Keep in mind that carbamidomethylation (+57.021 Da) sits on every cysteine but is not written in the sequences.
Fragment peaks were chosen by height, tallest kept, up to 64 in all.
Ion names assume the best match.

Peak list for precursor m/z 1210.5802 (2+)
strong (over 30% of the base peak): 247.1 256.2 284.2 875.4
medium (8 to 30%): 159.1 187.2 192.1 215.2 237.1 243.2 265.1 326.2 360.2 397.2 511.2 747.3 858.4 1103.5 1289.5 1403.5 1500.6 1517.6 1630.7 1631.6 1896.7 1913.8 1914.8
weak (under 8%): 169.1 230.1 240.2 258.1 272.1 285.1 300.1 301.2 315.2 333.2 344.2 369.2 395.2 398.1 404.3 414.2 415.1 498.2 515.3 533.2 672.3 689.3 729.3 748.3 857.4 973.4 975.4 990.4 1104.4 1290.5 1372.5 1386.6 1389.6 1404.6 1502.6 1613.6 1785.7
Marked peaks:
404.3 → y4
533.2 → y5 +E
689.3 → y6 +R
875.4 → y7 +W
990.4 → y8 +D
1103.5 → y9 +L
1289.5 → y11 +GE
1403.5 → y12 +N
1517.6 → y13 +N
1630.7 → y14 +L
1913.8 → y16 +PW
265.1 → b2 +YT
258.1 → y2-H2O
515.3 → y5-H2O
672.3 → y6-NH3
857.4 → y7-H2O
858.4 → y7-NH3
973.4 → y8-NH3
1386.6 → y12-NH3
1500.6 → y13-NH3
1613.6 → y14-NH3
1896.7 → y16-NH3
247.1 → b2-H2O
360.2 → b3-H2O
237.1 → a2
159.1 → imm. W
1104.4 → y9 M+1
1290.5 → y11 M+1
1404.6 → y12 M+1
1631.6 → y14 M+1
1914.8 → y16 M+1
Plausible peptides: {"YTLEPWLNNGELDWREGAEK": "99%"}
Modified residues: none
Elemental formula: C109H158N28O35
Monoisotopic mass: 2419.1444 Da
Matched intensity: 60%
Protein's organism: Escherichia coli
Neutral mass: 2419.146 Da

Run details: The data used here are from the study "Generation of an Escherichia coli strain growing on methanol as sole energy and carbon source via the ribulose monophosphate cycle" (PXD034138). The analysed material came from Escherichia coli. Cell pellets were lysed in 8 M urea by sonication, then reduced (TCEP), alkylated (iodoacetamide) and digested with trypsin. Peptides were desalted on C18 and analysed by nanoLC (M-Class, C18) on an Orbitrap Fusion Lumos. enzyme=trypsin. Data were collected on Orbitrap Fusion Lumos. Fragments were measured at unit resolution, so match them within 0.5 m/z.